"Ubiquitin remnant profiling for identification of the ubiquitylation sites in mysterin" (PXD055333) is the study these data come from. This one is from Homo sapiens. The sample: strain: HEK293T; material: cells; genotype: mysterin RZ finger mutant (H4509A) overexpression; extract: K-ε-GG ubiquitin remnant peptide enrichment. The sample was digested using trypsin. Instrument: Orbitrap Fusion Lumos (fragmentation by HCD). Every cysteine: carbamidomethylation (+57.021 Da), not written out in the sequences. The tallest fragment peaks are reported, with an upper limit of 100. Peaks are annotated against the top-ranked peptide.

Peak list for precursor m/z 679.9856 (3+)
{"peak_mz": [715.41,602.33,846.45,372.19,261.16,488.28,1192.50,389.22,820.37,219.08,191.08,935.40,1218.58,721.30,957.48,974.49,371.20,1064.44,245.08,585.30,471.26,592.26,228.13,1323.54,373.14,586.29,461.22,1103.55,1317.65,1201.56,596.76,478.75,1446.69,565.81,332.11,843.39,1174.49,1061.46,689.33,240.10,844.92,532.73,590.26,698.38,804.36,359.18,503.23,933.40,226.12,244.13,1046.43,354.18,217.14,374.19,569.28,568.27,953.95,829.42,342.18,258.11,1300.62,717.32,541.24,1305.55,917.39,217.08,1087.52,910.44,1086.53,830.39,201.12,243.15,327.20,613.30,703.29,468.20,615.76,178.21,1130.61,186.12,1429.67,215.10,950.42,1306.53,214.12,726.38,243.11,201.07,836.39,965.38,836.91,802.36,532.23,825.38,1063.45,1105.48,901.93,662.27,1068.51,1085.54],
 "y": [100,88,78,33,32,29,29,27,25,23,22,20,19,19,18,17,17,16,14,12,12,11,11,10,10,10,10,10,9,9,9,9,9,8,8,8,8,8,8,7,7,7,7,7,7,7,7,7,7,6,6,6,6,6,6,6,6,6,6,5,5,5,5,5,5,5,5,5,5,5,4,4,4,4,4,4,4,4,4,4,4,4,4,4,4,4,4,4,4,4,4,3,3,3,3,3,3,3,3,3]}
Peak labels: 261.16 -> y2 +NK | 389.22 -> y3 +Q | 488.28 -> y4 +V | 602.33 -> y5 +N | 715.41 -> y6 +L | 846.45 -> y7 +M | 1103.55 -> y9 +EQ | 1218.58 -> y10 +D | 1317.65 -> y11 +V | 1446.69 -> y12 +E | 844.92 -> y13^2 +K(gg) | 910.44 -> y14^2 +M | 953.95 -> y15^2 +S | 219.08 -> b2 +MS | 592.26 -> b4 +MK(gg) | 721.30 -> b5 +E | 820.37 -> b6 +V | 935.40 -> b7 +D | 468.20 -> b7^2 | 1064.44 -> b8 +E | 532.73 -> b8^2 | 1192.50 -> b9 +Q | 596.76 -> b9^2 | 1323.54 -> b10 +M | 662.27 -> b10^2 | 825.38 -> b13^2 +LNV | 243.15 -> y2-H2O | 244.13 -> y2-NH3 | 371.20 -> y3-H2O | 372.19 -> y3-NH3 | 471.26 -> y4-NH3 | 585.30 -> y5-NH3 | 698.38 -> y6-NH3 | 829.42 -> y7-NH3 | 957.48 -> y8-NH3 | 1085.54 -> y9-H2O | 1086.53 -> y9-NH3 | 1201.56 -> y10-NH3 | 1300.62 -> y11-NH3 | 1429.67 -> y12-NH3 | 901.93 -> y14-NH3^2 | 201.07 -> b2-H2O | 332.11 -> b3-H2O | 703.29 -> b5-H2O | 802.36 -> b6-H2O | 917.39 -> b7-H2O | 1046.43 -> b8-H2O | 1174.49 -> b9-H2O | 191.08 -> a2 | 186.12 -> NV-CO internal | 214.12 -> NV internal | 215.10 -> VD internal | 217.08 -> DE-CO internal | 228.13 -> LN internal | 240.10 -> EQ-H2O internal | 243.11 -> QN internal | 245.08 -> DE internal | 258.11 -> EQ internal | 327.20 -> LNV internal | 342.18 -> NVQ internal | 359.18 -> MLN internal | 373.14 -> DEQ internal | 374.19 -> MK(gg) internal | 461.22 -> SMK(gg) internal | 503.23 -> MK(gg)E internal | 590.26 -> SMK(gg)E internal
Rank 1: MSMK(gg)EVDEQMLNVQNK
P(correct): 99%
Lower-ranked matches: n/a
Mods: a diglycine remnant of ubiquitin on K4
Error: +1.0 ppm
Share of listed intensity explained: 83%
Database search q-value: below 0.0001
Precursor neutral mass: 2036.935 Da